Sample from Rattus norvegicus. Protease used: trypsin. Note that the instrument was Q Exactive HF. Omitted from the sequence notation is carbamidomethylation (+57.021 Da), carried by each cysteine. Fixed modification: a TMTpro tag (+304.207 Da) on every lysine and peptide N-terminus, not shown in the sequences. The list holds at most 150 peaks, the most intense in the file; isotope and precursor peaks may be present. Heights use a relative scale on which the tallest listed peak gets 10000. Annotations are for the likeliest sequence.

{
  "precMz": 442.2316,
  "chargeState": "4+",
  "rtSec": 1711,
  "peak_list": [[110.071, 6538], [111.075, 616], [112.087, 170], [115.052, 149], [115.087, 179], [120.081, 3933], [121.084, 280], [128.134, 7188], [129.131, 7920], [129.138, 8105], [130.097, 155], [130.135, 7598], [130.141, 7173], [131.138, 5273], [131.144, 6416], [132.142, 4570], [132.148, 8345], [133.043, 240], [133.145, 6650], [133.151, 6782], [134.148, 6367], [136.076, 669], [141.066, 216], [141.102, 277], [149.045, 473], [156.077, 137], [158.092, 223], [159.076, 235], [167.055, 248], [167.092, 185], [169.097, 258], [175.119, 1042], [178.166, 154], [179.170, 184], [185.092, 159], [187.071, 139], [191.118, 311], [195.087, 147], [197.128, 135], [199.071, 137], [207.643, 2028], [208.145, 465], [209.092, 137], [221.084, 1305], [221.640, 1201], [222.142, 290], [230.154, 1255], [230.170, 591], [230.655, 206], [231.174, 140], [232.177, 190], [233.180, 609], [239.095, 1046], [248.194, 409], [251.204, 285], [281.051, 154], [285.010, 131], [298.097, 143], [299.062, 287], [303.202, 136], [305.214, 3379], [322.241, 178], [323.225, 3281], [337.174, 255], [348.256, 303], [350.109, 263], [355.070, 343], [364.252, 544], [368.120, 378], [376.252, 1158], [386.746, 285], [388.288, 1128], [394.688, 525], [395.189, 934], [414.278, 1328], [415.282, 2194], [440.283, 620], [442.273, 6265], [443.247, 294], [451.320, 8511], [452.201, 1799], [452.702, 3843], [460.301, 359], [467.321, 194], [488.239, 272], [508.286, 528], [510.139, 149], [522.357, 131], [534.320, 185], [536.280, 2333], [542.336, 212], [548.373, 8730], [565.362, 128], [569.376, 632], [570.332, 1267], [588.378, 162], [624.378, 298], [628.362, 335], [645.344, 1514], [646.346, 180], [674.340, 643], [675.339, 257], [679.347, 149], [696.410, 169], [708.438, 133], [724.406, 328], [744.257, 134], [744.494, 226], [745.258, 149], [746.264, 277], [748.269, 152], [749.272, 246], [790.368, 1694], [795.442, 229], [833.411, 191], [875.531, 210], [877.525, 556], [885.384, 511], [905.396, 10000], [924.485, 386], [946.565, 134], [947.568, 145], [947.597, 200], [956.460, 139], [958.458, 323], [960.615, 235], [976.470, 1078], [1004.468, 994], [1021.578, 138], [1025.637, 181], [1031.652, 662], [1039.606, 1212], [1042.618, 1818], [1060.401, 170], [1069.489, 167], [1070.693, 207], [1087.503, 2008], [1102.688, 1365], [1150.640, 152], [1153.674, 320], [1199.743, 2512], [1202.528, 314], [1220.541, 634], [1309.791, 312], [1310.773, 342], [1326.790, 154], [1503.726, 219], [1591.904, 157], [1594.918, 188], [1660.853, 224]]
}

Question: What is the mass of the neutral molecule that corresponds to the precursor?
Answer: That works out to 1764.897 Da: (m/z − 1.00728) × 4.

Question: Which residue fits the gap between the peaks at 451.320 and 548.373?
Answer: The distance between the peaks is 97.053, which fits the residue mass of proline (P), 97.053.

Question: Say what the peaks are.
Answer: 548.373 (y2); 451.320 (y1); 132.148 (reporter); 129.138 (reporter); 129.131 (reporter); 130.135 (reporter); 128.134 (reporter); 130.141 (reporter); 133.151 (reporter); 133.145 (reporter); 110.071 (imm H); 131.144 (reporter); 134.148 (reporter); 131.138 (reporter); 132.142 (reporter); 305.214 (cleaved tag); 536.280 (b2); 452.201 (b5++); 645.344 (a3); 376.252 (b1); 111.075 (imm H 13C); 508.286 (a2); 394.688 (b4++); 885.384 (b5-H2O); 368.120 (internal HDD); 348.256 (a1); 337.174 (b3++); 133.043 (imm C(cam)); 646.346 (a3 13C)

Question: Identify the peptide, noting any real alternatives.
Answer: {"ACHDDVTDPK": "99%"}

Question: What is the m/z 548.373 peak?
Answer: The peak at m/z 548.373 comes from y2, that is, the last 2 residues (PK), charge 1+.